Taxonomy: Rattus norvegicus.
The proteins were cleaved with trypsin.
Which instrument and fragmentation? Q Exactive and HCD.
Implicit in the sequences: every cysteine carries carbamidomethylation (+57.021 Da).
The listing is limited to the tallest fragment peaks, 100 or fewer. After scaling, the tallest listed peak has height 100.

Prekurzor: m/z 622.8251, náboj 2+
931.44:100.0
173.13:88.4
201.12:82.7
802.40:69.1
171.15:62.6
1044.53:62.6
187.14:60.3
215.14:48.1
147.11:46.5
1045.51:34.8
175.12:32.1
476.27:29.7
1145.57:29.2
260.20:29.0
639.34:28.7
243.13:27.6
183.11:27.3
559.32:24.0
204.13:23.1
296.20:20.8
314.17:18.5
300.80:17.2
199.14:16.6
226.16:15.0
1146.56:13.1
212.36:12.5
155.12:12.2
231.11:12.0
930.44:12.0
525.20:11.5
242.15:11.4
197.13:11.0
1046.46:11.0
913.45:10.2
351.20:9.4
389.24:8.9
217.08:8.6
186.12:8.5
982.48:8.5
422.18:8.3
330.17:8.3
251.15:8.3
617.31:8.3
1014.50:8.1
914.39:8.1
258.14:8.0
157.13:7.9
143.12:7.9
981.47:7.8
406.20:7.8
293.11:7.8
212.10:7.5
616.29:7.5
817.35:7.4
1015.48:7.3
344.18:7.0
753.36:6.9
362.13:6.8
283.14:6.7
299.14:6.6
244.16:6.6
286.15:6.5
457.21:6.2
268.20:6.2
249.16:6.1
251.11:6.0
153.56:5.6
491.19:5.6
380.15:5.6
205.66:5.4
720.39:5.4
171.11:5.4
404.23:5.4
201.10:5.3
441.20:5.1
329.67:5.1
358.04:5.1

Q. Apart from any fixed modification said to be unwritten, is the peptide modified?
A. Yes, report deamidation on Q8.

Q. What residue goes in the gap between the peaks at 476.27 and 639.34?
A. Here the gap is 163.07, a match for tyrosine (Y) with its residue mass of 163.06.

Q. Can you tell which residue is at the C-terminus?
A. Lysine, symbol K.

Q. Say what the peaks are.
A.
- 147.11: y1 +K
- 260.20: y2 +L
- 389.24: y3 +Q[Deamidated]
- 476.27: y4 +S
- 639.34: y5 +Y
- 802.40: y6 +Y
- 931.44: y7 +E
- 1044.53: y8 +I
- 1145.57: y9 +T
- 201.12: b2 +VT
- 183.11: b2-18
- 296.20: b3-18
- 173.13: a2
- 187.14: TI-28 internal
- 197.13: TI-18 internal
- 215.14: TI internal
- 217.08: SQ[Deamidated] internal
- 243.13: IE internal
- 293.11: EY internal
- 330.17: SQ[Deamidated]L internal
- 344.18: TIE internal
- 362.13: YSQ[Deamidated]-18 internal
- 380.15: YSQ[Deamidated] internal
- 406.20: IEY internal

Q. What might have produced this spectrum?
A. {"VTIEYYSQ[Deamidated]LK": "99%"}

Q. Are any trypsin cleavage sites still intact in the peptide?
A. None.